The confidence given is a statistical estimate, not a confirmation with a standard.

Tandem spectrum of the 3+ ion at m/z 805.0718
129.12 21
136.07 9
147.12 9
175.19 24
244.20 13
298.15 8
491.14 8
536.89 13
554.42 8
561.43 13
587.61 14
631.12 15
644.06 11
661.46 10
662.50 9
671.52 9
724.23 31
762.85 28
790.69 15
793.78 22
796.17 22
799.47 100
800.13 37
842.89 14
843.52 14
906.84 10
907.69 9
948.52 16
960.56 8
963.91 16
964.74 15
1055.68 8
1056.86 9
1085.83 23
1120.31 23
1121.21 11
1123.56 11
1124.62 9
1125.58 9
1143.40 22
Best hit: KDGWNQNHFITPVSTLERDR [0.99]
Modifications: none; Error: +0.0 ppm; Intensity explained: 50%; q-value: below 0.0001; Protein: Plakophilin-4 (Pkp4, Q68FH0); Species: Mus musculus; Neutral mass: 2412.194 Da; Order not shown by the fragments: G3-W4, P12-D19
Identified fragments: 175.19 y1, 587.61 y10^2, 644.06 y11^2, 842.89 y14^2, 906.84 y15^2, 963.91 y16^2, 1085.83 y18^2, 724.23 y18^3, 1143.40 y19^2, 244.20 b2, 843.52 b7, 491.14 b8^2, 671.52 b11^2, 1120.31 b19^2, 1055.68 y9-NH3, 799.47 prec-H2O^3

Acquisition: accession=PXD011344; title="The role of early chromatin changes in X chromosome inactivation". The specimen is from Mus musculus. Sample details: strain: TX1072 female embryonic stem cell line or derived clone; material: embryonic stem cell nuclear extract; extract: anti-FLAG immunoprecipitation, on-bead digest. Digestion was done with trypsin. The fragmentation method was HCD, and the measurements were made on Orbitrap Fusion. Fragments were measured at unit resolution, so match them within 0.5 m/z.